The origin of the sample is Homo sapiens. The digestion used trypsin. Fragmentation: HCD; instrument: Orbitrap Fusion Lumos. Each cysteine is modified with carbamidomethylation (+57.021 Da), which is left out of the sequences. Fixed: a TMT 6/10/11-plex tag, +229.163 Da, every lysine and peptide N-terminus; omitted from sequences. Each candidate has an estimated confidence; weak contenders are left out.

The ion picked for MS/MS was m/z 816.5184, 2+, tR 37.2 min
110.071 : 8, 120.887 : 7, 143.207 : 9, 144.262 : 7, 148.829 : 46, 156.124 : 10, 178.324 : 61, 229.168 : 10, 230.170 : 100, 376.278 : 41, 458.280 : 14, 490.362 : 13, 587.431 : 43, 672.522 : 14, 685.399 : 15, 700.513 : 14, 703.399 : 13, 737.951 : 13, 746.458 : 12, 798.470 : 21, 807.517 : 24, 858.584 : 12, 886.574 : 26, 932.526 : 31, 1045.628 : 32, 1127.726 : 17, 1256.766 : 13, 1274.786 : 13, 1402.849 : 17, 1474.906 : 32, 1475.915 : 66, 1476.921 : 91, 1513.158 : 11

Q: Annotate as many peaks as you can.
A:
230.170	intact tag
376.278	y1
587.431	b1
672.522	a2
700.513	b2
746.458	y4
807.517	precursor-H2O(2+)
858.584	a4
886.574	b4
932.526	y6
1045.628	y7
1127.726	b6
1256.766	b7

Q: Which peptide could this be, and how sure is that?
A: KLGELQEK (98%)

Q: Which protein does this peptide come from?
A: Golgin subfamily A member 2 (GOLGA2, Q08379), residues 583 to 590.

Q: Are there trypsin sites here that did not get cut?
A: n = 1; after K1.